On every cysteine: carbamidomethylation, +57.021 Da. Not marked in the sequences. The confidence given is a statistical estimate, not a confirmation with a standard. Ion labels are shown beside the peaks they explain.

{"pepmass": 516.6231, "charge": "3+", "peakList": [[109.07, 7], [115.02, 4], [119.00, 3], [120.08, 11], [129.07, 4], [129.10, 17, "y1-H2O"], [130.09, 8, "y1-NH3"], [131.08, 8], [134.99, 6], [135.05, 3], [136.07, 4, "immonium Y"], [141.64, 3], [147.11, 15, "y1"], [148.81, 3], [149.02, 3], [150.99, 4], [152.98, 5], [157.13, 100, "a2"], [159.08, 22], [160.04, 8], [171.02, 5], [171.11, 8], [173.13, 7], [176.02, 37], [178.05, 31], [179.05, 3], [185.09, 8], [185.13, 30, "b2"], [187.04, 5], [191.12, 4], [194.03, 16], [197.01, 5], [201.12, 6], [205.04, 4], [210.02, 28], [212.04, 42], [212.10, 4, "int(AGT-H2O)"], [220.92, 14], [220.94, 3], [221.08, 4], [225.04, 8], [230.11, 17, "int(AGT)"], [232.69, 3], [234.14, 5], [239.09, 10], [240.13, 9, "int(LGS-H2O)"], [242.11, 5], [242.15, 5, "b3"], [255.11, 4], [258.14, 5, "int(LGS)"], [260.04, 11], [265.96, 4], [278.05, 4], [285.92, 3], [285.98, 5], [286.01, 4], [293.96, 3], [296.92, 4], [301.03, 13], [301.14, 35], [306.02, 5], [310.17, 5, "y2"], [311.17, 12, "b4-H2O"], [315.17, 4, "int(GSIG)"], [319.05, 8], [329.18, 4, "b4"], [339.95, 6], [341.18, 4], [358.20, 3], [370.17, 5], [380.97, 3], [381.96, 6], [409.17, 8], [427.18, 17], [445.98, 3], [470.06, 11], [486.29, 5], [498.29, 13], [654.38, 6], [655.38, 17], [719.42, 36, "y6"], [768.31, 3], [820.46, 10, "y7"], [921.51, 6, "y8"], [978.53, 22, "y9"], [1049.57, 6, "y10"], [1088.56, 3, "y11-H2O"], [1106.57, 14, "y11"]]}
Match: ALGSIGAGTTPGRVYK (prob. 0.99)
Elemental formula: C68H114N20O21
Monoisotopic mass: 1546.8467 Da
Precursor error: +0.5 ppm
Intensity explained: 37%
Cleavages seen: 11 of 15
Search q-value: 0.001
Precursor neutral mass: 1546.847 Da
Residues the ladder does not order: A1-L2, P11-V14

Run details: The sample was prepared from Arabidopsis thaliana. The sample was digested using trypsin. Acquired on Q Exactive.